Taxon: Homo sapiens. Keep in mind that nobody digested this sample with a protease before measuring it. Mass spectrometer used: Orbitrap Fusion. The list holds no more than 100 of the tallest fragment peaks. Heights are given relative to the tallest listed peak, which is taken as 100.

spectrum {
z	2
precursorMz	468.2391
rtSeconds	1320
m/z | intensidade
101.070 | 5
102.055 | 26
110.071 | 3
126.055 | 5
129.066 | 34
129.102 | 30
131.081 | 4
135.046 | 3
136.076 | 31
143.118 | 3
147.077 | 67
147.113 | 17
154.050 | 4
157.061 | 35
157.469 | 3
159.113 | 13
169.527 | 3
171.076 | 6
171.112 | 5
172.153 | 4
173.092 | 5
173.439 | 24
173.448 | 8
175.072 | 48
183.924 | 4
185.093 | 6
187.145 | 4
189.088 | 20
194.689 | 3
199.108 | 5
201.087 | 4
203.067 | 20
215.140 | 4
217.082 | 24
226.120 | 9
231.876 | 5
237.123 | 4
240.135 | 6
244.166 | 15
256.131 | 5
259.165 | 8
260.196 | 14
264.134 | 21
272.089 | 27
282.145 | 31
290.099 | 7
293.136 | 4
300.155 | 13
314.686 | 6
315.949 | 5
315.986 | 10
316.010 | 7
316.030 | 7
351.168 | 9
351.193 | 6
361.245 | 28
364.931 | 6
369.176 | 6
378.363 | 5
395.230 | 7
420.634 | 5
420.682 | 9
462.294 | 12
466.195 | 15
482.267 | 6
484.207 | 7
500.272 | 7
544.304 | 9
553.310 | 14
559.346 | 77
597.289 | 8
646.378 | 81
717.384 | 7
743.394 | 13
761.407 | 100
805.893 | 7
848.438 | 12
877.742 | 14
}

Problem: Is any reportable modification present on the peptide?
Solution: Modifications to report: none.

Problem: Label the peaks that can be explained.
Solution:
129.102: y1-H2O
147.077: a2
147.113: y1
157.061: b2-H2O
171.112: PT-CO internal
175.072: b2
185.093: SP internal
187.145: TL-CO internal
199.108: PT internal
203.067: SD internal
215.140: TL internal
260.196: y2
272.089: b3-H2O
282.145: PTT-H2O internal
290.099: b3
300.155: PTT internal
314.686: y6-H2O++
361.245: y3
462.294: y4
559.346: y5
646.378: y6
743.394: y7-H2O
761.407: y7
848.438: y8

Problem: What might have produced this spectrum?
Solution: SSDSPTTLK - confident, 99%

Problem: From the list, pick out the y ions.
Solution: y1, y2, y3, y4, y5, y6, y7 and y8.

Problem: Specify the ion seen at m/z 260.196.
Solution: The peak at m/z 260.196 belongs to y2, i.e. the last 2 residues (LK), charge 1+.